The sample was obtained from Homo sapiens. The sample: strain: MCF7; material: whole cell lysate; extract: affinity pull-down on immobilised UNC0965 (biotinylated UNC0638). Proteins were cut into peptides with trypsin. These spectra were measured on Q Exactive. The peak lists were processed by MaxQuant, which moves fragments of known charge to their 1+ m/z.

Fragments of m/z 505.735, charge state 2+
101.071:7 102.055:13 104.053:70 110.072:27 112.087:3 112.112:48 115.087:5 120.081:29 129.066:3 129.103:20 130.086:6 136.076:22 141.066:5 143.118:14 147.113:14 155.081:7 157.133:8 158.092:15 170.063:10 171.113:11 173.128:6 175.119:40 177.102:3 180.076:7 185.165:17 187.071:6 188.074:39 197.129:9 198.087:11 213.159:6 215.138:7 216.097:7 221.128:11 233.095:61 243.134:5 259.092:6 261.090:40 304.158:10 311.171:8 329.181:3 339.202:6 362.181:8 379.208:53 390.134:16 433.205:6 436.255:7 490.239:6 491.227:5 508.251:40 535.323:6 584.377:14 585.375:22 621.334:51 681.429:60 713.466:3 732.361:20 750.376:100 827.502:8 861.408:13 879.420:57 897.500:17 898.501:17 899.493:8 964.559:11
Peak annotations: y6+ at 750.376; M immonium at 104.053; a2+ at 233.095; y7+ at 879.420; y3+ at 379.208; y5+ at 621.334; y4+ at 508.251; y1+ at 175.119; b2+ at 261.090; F immonium at 120.081; y6-H2O+ at 732.361; b3+ at 390.134; y1-NH3+ at 158.092; y7-H2O+ at 861.408; E immonium at 102.055; y5++ at 311.171; y3-NH3+ at 362.181; EI-CO internal at 215.138; EE internal at 259.092; y4-H2O+ at 490.239; EG internal at 187.071; EI internal at 243.134; y4-NH3+ at 491.227; R-NH3 immonium at 112.087
Shortlist:
1. MEEIEGFR - confident
Modified residues: none
Elemental formula: C43H67N11O15S
Calculated mass: 1009.4539 Da
Matched intensity: 56%
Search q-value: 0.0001
Source protein: Probable ATP-dependent RNA helicase DDX56 (DDX56, Q9NY93)
Location: 420-427
Species: Homo sapiens
Neutral mass: 1009.455 Da
Stretches of unproven order: G6-F7